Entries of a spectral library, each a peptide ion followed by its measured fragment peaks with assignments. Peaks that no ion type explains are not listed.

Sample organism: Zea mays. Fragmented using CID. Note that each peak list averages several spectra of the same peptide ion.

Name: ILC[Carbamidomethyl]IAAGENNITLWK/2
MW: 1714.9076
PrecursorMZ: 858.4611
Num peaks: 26
227.172 11 b2
333.187 20 y2
345.152 23 C[Carbamidomethyl]IA internal
359.202 12 a3
387.200 100 b3
416.188 19 C[Carbamidomethyl]IAA internal
446.271 14 y3
458.235 30 LC[Carbamidomethyl]IA internal
472.286 11 a4
500.282 25 b4
529.269 22 y9-NH3++
543.321 12 a5
547.316 45 y4
571.318 36 b5
642.356 27 b6
699.381 6 b7
745.368 28 y13++
849.929 28 prec-NH3++
888.479 27 y7
1017.524 20 y8
1057.521 7 y9-NH3
1074.544 82 y9
1145.582 71 y10
1216.617 73 y11
1329.706 17 y12
1330.706 19 y12 isotope
Confidence in the match: 99%

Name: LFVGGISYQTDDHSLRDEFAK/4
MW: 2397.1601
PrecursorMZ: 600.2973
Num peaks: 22
233.162 25 a2
261.157 16 b2
277.111 12 EF internal
315.162 16 GGIS internal
494.252 9 y4
535.249 15 y19++++
551.780 14 y9++
666.801 25 y11++
708.809 15 b13-NH3++
713.334 13 y19+++
717.325 54 b13++
772.344 16 y13-H2O++
772.841 36 y13-NH3++
781.352 43 y13++
862.885 44 y14++
897.396 14 y15-H2O++
897.893 23 y15-NH3++
906.402 100 y15++
965.496 16 b9
991.450 19 y17++
1019.964 64 y18++
1102.546 12 y9
Confidence in the match: 99%

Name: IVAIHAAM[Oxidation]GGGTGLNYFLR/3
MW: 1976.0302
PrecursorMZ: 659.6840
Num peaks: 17
435.262 30 y3
598.328 32 y4
681.347 19 b15-H2O++
712.369 100 y5
782.367 25 y15-NH3++
823.430 19 b8
825.452 21 y6
850.938 40 y17-CH4SO++
873.921 23 y17-H2O++
874.420 28 y17-NH3++
882.471 67 y7
882.942 61 y17++
932.469 42 y18++
983.516 34 y8
994.492 20 b11
1040.548 22 y9
1154.579 33 y11
Confidence in the match: 99%

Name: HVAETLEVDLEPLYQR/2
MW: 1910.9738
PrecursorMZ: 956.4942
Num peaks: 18
237.131 27 b2
437.209 37 b4
538.258 38 b5
633.327 11 b6-H2O
651.333 38 b6
676.364 100 y5
780.381 75 b7
805.414 33 y6
879.441 45 b8
918.490 18 y7
947.475 54 prec-H2O++
994.462 14 b9
1033.519 45 y8
1034.514 45 y8 isotope
1107.564 20 b10
1132.593 34 y9
1236.592 30 b11
1261.649 21 y10
Confidence in the match: 99%

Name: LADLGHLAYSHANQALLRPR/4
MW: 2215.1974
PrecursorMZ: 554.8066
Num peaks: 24
235.106 12 AY internal
272.169 12 y2
300.149 13 b3
421.244 8 LGHL internal
423.192 21 DLGH internal
484.283 9 y8++
519.803 34 y9++
582.977 15 y15+++
583.312 28 y15+++ isotope
588.333 24 y10++
601.990 34 y16+++
631.845 24 y11++
632.349 30 y11++ isotope
639.682 16 y17+++
678.025 42 y18+++
701.702 48 y19+++
713.382 53 y12++
748.897 100 y13++
791.432 17 b8
796.928 15 y14-NH3++
805.437 74 y14++
873.965 18 y15++
902.475 27 y16++
967.557 8 y8
Confidence in the match: 99%